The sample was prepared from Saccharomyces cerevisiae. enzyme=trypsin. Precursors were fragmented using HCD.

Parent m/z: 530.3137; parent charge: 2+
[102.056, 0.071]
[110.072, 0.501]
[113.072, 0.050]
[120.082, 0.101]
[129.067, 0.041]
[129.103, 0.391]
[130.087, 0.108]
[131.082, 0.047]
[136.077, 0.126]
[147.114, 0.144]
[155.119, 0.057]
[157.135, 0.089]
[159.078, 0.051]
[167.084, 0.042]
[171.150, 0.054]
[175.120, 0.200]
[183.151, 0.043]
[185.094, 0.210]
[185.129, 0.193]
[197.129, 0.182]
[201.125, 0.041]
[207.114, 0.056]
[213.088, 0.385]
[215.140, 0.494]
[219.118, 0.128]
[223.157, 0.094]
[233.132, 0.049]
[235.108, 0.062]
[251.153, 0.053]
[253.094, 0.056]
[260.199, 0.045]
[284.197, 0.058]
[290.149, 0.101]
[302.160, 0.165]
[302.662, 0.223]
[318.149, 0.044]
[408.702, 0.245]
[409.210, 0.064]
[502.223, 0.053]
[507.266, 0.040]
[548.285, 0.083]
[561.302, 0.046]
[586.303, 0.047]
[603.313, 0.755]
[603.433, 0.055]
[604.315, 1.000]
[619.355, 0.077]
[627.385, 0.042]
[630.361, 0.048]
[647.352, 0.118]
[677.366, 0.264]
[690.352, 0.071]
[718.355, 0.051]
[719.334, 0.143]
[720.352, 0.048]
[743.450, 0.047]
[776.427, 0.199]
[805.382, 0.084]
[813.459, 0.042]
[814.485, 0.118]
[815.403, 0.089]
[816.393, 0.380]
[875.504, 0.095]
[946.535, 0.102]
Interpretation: IAVVTQATTR, 0.90
Calculated mass: 1058.6084 Da | Matched intensity: 13% | Source protein: ABC1 family protein MCP2 (MCP2, Q06567) | Precursor neutral mass: 1058.613 Da
Labelled peaks: [(157.14, "a2"), (175.12, "y1"), (185.13, "b2"), (284.20, "b3"), (677.37, "y6"), (776.43, "y7"), (875.50, "y8"), (946.54, "y9")]